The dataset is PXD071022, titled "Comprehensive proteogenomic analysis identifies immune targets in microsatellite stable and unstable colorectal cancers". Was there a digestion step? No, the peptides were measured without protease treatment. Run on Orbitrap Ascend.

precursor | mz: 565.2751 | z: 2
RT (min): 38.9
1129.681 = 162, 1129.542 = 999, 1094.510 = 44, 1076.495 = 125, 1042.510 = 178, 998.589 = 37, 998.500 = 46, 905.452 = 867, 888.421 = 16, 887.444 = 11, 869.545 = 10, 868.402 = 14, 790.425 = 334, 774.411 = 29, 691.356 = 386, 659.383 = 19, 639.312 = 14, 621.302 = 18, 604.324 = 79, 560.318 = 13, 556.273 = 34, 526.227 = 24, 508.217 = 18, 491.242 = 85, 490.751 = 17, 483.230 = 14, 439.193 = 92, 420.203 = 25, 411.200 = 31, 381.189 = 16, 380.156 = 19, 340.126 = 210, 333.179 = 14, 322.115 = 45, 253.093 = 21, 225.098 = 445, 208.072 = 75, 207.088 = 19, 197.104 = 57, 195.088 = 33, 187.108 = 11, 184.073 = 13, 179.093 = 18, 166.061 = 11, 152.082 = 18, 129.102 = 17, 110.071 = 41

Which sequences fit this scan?
1) SHDVSLANRM: confident

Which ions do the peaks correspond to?
- y3, 420.203
- y4, 491.242
- y5, 604.324
- y6, 691.356
- y7, 790.425
- y8, 905.452
- y9, 1042.510
- b2, 225.098
- b3, 340.126
- b4, 439.193
- b5, 526.227
- b6, 639.312
- b9 2+, 490.751
- y8-H2O, 887.444
- y8-NH3, 888.421
- b2-H2O, 207.088
- b3-H2O, 322.115
- b5-H2O, 508.217
- b6-H2O, 621.302
- a2, 197.104
- a4, 411.200
- precursor-H2O 2+, 556.273
- precursor, 1129.542
- internal VS, 187.108
- internal HD, 253.093
- immonium H, 110.071

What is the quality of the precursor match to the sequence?
Calculation gives m/z 565.2746, hence an error of +0.9 ppm.

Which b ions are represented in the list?
b2, b3, b4, b5, b6 and b9.